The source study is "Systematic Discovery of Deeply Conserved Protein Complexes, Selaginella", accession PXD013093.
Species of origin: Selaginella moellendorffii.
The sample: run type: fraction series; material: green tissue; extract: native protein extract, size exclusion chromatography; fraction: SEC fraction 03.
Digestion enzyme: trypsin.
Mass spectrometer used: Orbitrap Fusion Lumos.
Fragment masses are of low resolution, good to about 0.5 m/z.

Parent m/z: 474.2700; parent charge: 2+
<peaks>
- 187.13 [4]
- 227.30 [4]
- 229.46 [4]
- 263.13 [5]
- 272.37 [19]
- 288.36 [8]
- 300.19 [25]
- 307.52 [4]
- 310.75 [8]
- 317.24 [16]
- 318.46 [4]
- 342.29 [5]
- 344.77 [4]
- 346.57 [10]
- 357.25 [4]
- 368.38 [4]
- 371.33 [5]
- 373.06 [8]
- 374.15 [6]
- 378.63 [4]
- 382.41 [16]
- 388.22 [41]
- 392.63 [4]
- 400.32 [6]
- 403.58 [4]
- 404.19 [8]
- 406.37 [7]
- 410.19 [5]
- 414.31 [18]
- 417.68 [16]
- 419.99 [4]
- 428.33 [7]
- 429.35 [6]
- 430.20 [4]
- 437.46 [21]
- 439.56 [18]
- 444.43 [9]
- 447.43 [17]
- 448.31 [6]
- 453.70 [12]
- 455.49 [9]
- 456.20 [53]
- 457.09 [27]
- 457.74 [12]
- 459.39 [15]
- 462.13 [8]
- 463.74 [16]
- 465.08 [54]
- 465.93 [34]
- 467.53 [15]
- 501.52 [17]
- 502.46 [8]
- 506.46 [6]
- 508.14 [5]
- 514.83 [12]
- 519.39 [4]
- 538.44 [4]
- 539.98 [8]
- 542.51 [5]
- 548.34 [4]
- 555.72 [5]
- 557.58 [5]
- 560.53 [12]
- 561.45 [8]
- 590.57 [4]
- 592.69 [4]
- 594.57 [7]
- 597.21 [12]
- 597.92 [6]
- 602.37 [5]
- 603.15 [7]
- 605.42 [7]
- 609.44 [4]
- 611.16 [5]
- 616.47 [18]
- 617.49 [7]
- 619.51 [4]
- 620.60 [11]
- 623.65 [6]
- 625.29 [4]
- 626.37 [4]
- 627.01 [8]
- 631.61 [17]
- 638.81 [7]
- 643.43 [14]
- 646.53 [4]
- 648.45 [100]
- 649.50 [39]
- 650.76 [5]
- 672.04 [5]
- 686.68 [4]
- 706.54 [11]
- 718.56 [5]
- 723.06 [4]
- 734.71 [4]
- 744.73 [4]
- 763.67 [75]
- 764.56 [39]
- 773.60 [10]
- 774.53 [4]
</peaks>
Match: ALFDIAAAR
Confidence: 98%
Mods: none
Chemical formula: C43H70N12O12
Monoisotopic mass: 946.5236 Da
Precursor mass error: +1.9 ppm
Matched intensity: 30%
Peak identities: 317.24 is y3+ | 382.41 is y7++ | 388.22 is y4+ | 447.43 is b4+ | 448.31 is b4+ iso1 | 465.08 is precursor-H2O++ | 501.52 is y5+ | 542.51 is b5-H2O+ | 560.53 is b5+ | 616.47 is y6+ | 617.49 is y6+ iso1 | 631.61 is b6+ | 763.67 is y7+ | 764.56 is y7+ iso1 | 773.60 is b8+ | 774.53 is b8+ iso1